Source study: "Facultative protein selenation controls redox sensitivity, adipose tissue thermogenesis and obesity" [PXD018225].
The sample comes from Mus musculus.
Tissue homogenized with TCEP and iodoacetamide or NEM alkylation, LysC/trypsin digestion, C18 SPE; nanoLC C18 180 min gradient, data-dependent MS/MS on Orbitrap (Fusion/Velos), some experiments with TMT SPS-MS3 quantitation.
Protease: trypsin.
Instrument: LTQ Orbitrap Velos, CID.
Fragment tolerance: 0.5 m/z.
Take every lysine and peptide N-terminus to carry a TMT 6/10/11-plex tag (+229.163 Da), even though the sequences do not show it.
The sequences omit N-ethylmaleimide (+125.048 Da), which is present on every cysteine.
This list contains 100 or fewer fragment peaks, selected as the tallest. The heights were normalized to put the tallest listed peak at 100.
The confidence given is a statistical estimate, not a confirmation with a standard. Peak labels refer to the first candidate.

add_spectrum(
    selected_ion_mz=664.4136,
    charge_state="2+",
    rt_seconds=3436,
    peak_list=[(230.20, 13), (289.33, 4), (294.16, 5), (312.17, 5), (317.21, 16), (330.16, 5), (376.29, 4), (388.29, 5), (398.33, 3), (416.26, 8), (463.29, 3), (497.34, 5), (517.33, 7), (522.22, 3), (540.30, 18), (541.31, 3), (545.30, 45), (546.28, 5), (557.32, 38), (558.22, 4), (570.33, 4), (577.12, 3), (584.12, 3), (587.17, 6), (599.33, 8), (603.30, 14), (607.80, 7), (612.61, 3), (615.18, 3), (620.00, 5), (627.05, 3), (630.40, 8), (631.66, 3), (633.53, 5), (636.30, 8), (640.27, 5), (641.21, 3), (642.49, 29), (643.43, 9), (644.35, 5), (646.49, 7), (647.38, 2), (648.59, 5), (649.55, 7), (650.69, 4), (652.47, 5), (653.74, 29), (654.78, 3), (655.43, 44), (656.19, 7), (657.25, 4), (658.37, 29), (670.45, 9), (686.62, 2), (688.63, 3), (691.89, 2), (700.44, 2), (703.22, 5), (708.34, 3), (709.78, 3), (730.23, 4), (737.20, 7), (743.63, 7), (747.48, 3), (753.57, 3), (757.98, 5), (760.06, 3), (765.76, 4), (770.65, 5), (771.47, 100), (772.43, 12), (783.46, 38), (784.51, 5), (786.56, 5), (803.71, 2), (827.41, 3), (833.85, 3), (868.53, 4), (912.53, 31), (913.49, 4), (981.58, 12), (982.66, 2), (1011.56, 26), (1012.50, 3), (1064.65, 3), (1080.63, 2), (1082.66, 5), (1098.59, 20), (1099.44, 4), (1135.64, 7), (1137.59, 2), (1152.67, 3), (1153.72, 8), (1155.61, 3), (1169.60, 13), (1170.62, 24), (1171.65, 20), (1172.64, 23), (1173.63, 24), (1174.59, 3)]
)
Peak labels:
- 557.32: y5
- 670.45: y6
- 783.46: y7
- 912.53: y8
- 1011.56: y9
- 317.21: b1
- 416.26: b2
- 545.30: b3
- 658.37: b4
- 771.47: b5
- 868.53: b6
- 981.58: b7
- 1082.66: b8
- 1153.72: b9
- 330.16: y3-NH3
- 540.30: y5-NH3
- 652.47: y6-H2O
- 398.33: b2-H2O
- 1064.65: b8-H2O
- 1135.64: b9-H2O
- 388.29: a2
- 517.33: a3
- 630.40: a4
- 655.43: parent-H2O++
- 541.31: y5-NH3 isotope
- 546.28: b3 isotope
- 558.22: y5 isotope
- 772.43: b5 isotope
- 784.51: y7 isotope
- 913.49: y8 isotope
- 982.66: b7 isotope
- 1012.50: y9 isotope
Likeliest peptide: SVELIPLTAR (firm)
Modifications: only the fixed ones
Monoisotopic mass: 1326.8074 Da
Matched intensity: 53%
Cleavages seen: 9 of 9
Protein's organism: Mus musculus
Order not shown by the fragments: none